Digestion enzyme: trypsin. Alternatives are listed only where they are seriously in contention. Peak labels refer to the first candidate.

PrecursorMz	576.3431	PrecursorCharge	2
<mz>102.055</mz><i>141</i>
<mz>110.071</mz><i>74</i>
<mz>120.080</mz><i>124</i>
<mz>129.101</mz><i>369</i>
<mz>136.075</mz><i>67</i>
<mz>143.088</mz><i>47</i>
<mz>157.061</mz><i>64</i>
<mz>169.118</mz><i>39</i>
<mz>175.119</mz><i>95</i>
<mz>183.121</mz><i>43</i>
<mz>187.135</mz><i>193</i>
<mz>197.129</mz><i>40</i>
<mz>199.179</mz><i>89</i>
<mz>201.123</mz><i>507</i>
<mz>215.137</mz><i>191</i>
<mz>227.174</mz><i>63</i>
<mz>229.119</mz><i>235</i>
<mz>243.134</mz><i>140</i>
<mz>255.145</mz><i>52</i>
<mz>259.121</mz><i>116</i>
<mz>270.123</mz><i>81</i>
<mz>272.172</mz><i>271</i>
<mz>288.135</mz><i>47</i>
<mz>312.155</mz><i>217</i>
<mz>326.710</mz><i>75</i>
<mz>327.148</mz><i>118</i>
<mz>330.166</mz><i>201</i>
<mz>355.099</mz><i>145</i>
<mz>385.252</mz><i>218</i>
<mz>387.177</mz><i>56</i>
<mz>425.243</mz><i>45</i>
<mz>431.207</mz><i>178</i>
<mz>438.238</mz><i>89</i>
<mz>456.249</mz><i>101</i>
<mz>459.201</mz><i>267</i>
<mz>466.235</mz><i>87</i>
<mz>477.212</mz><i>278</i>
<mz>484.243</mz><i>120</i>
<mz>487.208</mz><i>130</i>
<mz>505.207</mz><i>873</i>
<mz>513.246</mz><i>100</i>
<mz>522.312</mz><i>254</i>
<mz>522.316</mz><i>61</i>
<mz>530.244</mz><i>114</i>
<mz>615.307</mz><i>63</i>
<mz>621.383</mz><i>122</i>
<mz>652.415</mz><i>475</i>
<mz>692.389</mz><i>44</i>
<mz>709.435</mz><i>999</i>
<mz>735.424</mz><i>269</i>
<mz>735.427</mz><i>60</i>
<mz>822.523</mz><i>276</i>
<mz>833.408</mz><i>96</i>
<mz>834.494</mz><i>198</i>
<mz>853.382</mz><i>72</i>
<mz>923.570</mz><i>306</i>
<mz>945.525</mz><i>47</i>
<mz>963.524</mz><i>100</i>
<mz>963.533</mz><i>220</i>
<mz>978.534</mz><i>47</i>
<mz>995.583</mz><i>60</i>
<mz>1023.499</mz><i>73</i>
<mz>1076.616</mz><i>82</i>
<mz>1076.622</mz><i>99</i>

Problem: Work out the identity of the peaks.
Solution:
- 175.119: y(1)
- 272.172: y(2)
- 385.252: y(3)
- 652.415: y(6)
- 326.710: y(6)^2
- 709.435: y(7)
- 822.523: y(8)
- 923.570: y(9)
- 229.119: b(2)
- 330.166: b(3)
- 255.145: y(2)-NH3
- 312.155: b(3)-H2O
- 425.243: b(4)-H2O
- 201.123: a(2)

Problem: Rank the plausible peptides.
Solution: DITLGPGILPR (prob. 99%)

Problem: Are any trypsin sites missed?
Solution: There are none.